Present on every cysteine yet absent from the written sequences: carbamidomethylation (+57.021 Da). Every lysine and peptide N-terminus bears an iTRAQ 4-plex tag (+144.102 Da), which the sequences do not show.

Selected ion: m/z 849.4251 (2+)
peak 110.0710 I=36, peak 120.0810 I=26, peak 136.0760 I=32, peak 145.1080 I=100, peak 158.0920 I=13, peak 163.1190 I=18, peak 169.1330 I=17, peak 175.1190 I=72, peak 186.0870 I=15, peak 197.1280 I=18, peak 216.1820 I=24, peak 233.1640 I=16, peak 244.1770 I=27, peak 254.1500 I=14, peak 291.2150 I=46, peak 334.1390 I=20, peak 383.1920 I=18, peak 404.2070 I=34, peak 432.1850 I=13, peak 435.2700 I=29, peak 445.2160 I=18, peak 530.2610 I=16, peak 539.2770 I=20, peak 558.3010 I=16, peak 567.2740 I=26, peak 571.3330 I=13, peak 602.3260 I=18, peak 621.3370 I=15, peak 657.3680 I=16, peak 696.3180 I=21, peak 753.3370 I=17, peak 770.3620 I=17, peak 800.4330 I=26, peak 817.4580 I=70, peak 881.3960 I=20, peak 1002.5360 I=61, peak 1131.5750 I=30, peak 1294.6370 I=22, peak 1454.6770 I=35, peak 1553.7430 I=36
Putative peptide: VCYEGQPVGEFIR
Confidence: 99%
Mods: only the fixed ones; Precursor error: -0.5 ppm; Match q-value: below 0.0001; Protein: Glycerol-3-phosphate dehydrogenase [NAD(+)], cytoplasmic (Gpd1, P13707); Order taken from the database: P7-V8, G9-E10, F11-I12
Peaks accounted for:
peak 110.0710 I=36 "unassigned", peak 120.0810 I=26 "immonium F", peak 136.0760 I=32 "immonium Y", peak 145.1080 I=100 "tag ion", peak 158.0920 I=13 "y1-NH3", peak 163.1190 I=18 "unassigned", peak 169.1330 I=17 "int(PV-CO)", peak 175.1190 I=72 "y1", peak 186.0870 I=15 "int(GQ)", peak 197.1280 I=18 "int(PV)", peak 216.1820 I=24 "a1", peak 233.1640 I=16 "unassigned", peak 244.1770 I=27 "b1", peak 254.1500 I=14 "int(PVG)", peak 291.2150 I=46 "unassigned", peak 334.1390 I=20 "int(GEF)", peak 383.1920 I=18 "int(PVGE)", peak 404.2070 I=34 "b2", peak 432.1850 I=13 "unassigned", peak 435.2700 I=29 "y3", peak 445.2160 I=18 "unassigned", peak 530.2610 I=16 "int(PVGEF)", peak 539.2770 I=20 "a3", peak 558.3010 I=16 "unassigned", peak 567.2740 I=26 "b3", peak 571.3330 I=13 "unassigned", peak 602.3260 I=18 "unassigned", peak 621.3370 I=15 "y5", peak 657.3680 I=16 "unassigned", peak 696.3180 I=21 "b4", peak 753.3370 I=17 "b5", peak 770.3620 I=17 "unassigned", peak 800.4330 I=26 "y7-NH3", peak 817.4580 I=70 "y7", peak 881.3960 I=20 "b6", peak 1002.5360 I=61 "y9", peak 1131.5750 I=30 "y10", peak 1294.6370 I=22 "y11", peak 1454.6770 I=35 "y12", peak 1553.7430 I=36 "unassigned"

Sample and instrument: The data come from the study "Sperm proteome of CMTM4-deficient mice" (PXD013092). The sample was sourced from Mus musculus. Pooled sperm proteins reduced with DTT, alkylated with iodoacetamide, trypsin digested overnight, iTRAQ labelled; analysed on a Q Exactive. Conditions of this sample: material: sperm; itraq mix: Cmtm4 knockout and wild type. Proteolysis was carried out with trypsin. The experiment used Q Exactive as its mass spectrometer.